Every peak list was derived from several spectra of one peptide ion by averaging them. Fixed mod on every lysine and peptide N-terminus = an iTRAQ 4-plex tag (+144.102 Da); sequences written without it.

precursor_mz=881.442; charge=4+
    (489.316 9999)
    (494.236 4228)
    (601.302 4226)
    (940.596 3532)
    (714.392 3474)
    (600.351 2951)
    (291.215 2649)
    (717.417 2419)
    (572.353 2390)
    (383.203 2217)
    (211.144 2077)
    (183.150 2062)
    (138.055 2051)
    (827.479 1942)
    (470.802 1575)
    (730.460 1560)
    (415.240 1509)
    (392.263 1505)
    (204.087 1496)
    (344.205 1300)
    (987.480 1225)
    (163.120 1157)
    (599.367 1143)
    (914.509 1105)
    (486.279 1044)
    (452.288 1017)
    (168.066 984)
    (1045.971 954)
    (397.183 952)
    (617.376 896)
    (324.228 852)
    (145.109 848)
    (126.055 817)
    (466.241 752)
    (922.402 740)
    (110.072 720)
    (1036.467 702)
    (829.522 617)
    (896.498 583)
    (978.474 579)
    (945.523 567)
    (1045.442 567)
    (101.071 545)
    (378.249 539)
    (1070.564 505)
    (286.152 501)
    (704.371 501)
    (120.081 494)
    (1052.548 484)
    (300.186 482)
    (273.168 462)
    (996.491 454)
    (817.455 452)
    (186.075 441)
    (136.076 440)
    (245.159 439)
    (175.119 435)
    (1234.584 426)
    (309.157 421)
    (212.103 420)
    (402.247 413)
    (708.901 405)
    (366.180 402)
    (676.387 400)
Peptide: GAAAADLLSSS(+79.97)PESQHGGTQPPGGGQPLLQPTK 0.70; else GAAAADLLSS(+79.97)SPESQHGGTQPPGGGQPLLQPTK 0.15; else GAAAADLLSSSPES(+79.97)QHGGTQPPGGGQPLLQPTK 0.10
The fragments leave the site open.
Organism: Mus musculus
Fragment assignments (first sequence):
| m/z | ion |
|---|---|
| 101.071 | imm Q |
| 110.072 | imm H |
| 145.109 | cleaved tag |
| 183.150 | int PL-CO |
| 211.144 | int PL |
| 212.103 | int PGG |
| 245.159 | y3++ |
| 273.168 | b2 |
| 291.215 | y1 |
| 300.186 | y4-H2O++ |
| 309.157 | int PPGG |
| 324.228 | int PLL |
| 344.205 | b3 |
| 366.180 | int PPGGG |
| 392.263 | y2 |
| 397.183 | int PGGGQ |
| 415.240 | b4 |
| 452.288 | int QPLL |
| 470.802 | y7++ |
| 486.279 | b5 |
| 489.316 | y3 |
| 494.236 | int PPGGGQ |
| 599.367 | y4-H2O |
| 600.351 | y4-NH3 |
| 601.302 | b6 |
| 617.376 | y4 |
| 708.901 | y13-NH3++ |
| 714.392 | b7 |
| 717.417 | y13++ |
| 730.460 | y5 |
| 827.479 | b8 |
| 896.498 | b9-H2O |
| 914.509 | b9 |
| 922.402 | b18-NH3++ |
| 940.596 | y7 |
| 996.491 | b20-H3PO4++ |
| 1036.467 | b20-H2O++ |
| 1070.564 | b11-H3PO4 |

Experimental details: Sample: Mus musculus. Note that fragmentation was by HCD.